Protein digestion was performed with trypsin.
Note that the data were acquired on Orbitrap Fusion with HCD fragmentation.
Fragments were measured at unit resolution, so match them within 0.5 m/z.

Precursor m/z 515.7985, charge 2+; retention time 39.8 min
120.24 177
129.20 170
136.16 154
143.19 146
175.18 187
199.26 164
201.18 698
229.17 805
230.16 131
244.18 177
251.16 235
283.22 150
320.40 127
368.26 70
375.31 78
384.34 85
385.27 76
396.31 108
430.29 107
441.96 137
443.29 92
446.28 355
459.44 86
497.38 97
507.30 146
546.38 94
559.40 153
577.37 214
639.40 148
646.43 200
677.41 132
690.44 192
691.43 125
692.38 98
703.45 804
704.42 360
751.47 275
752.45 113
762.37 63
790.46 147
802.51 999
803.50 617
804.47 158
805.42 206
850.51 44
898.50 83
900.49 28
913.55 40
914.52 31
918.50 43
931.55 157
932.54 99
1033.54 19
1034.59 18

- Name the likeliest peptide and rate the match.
  #1 VEVGSIASLR 0.99

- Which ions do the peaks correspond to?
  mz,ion
175.18,y1
201.18,a2
229.17,b2
368.26,b4-NH3
375.31,y3
385.27,b4
446.28,y4
559.40,y5
646.43,y6
703.45,y7
704.42,y7 M+1
802.51,y8
803.50,y8 M+1
913.55,y9-H2O
931.55,y9
932.54,y9 M+1

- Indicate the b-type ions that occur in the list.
  b2 and b4.

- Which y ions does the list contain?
  y1, y3, y4, y5, y6, y7, y8 and y9.

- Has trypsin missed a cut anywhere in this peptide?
  No missed cleavages.

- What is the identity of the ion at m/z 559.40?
  Peak at m/z 559.40, assigned y5: the last 5 residues (IASLR), charge 1+.